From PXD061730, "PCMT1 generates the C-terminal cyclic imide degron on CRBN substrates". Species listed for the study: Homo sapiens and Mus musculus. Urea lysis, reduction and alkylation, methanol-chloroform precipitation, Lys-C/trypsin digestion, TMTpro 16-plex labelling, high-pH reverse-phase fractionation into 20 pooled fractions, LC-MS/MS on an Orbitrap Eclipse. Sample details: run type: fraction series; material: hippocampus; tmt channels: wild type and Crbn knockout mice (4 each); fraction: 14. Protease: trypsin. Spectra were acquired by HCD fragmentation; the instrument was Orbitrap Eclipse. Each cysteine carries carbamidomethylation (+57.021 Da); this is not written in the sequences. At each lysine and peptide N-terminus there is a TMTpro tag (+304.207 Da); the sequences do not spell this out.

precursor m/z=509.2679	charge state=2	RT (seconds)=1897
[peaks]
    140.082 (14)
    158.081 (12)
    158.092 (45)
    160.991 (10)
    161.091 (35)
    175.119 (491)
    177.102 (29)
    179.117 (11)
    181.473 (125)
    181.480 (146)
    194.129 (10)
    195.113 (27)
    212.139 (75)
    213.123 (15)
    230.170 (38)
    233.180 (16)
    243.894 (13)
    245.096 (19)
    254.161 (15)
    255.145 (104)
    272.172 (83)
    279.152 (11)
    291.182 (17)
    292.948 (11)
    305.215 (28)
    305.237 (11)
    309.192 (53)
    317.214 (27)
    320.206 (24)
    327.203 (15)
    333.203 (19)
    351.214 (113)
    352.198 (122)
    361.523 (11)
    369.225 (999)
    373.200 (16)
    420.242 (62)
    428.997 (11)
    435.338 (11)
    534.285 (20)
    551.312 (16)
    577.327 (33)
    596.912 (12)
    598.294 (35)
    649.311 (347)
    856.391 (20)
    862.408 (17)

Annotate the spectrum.
175.119 (y1); 272.172 (y2); 369.225 (y3); 598.294 (y6); 420.242 (b1); 534.285 (b3); 649.311 (b4); 158.092 (y1-NH3); 254.161 (y2-H2O); 255.145 (y2-NH3); 351.214 (y3-H2O); 352.198 (y3-NH3); 195.113 (PP internal); 305.215 (intact tag)

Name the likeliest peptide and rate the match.
DGGDPPR
Certainty: strong, 90%

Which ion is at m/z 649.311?
m/z 649.311 is due to b4, that is, the first 4 residues (DGGD), charge 1+.

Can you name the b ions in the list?
b1, b3 and b4.

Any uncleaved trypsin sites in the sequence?
No, none.